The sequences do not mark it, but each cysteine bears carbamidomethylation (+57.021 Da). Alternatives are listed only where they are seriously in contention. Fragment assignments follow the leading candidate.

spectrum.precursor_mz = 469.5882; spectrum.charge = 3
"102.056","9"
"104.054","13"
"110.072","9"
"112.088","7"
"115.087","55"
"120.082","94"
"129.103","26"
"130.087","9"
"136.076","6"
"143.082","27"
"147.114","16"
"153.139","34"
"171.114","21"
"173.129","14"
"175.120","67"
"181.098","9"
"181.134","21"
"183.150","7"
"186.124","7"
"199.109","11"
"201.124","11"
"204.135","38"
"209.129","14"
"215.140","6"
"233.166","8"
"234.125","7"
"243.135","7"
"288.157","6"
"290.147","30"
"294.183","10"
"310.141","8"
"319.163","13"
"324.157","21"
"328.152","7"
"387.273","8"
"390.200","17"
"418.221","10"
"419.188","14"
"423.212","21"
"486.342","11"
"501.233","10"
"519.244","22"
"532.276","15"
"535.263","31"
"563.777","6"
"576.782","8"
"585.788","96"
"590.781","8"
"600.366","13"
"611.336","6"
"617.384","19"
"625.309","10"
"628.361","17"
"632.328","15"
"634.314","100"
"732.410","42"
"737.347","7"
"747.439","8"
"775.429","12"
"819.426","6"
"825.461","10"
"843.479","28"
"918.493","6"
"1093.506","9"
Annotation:
147.114: y1 +K
204.135: y2 +G
319.163: y3 +D
390.200: y4 +A
519.244: y5 +E
632.328: y6 +L
418.221: b3 +NFR
628.361: b5 +PI
775.429: b6 +F
129.103: y1-H2O
130.087: y1-NH3
186.124: y2-H2O
501.233: y5-H2O
611.336: b5-NH3
234.125: a2
600.366: a5
102.056: immonium E
112.088: immonium R-NH3
120.082: immonium F
Candidate sequences:
1. NFRPIFLEADGK - confident, 99%
Modified residues: none; Chemical formula: C65H99N17O18; Precursor mass error: +5.2 ppm; Backbone bonds with an ion: 8 of 11; Taxon: Candida albicans; Measured neutral mass: 1405.743 Da; Stretches of unproven order: N1-R3, P4-I5

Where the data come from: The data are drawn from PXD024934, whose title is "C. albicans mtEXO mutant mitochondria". organism=Candida albicans. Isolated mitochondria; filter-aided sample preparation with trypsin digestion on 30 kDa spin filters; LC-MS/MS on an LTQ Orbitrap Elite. Experimental condition: material: isolated mitochondria; extract: FASP trypsin digest. Proteins were subjected to digestion with trypsin. Instrument: LTQ Orbitrap Elite (fragmentation by HCD).